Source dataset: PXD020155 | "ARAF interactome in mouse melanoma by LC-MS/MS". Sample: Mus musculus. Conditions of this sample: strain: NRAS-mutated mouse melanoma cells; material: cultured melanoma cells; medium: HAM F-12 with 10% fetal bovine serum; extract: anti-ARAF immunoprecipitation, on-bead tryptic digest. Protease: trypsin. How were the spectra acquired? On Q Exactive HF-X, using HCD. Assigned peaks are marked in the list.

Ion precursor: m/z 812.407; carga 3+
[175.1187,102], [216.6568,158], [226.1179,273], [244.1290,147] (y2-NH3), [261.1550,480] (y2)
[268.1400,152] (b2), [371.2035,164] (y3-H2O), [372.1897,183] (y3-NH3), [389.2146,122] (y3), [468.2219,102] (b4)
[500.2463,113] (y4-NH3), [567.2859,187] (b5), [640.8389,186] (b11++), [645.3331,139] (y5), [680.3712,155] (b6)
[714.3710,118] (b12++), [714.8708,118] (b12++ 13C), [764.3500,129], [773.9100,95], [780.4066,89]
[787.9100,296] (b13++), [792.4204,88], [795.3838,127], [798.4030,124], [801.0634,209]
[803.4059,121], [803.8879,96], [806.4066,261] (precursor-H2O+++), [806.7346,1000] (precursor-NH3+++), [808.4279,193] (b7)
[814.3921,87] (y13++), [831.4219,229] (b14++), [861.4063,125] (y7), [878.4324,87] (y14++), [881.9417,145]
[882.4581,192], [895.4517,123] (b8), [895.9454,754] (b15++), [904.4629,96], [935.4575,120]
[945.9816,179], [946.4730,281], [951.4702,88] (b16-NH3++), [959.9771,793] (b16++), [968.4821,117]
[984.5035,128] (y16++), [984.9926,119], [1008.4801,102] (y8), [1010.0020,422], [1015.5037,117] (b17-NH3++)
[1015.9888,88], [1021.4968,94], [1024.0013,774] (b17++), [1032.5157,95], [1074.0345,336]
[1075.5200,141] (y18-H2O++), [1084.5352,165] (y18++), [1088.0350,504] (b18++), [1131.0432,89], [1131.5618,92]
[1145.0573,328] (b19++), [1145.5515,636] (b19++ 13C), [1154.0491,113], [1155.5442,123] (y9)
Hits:
  [-17.0265]-QRAEVLQSTQRFFSEQQQNK, 99%
Molecular formula: C104H163N33O35
Theoretical neutral mass: 2434.1989 Da
Matched intensity: 69%
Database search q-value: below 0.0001
Protein match: Protein PRRC2C (Prrc2c, Q3TLH4)
Location: 2765-2784
Protein's organism: Mus musculus
Neutral mass: 2434.199 Da
Stretches of unproven order: Q1-R2, A3-E4, T9-R11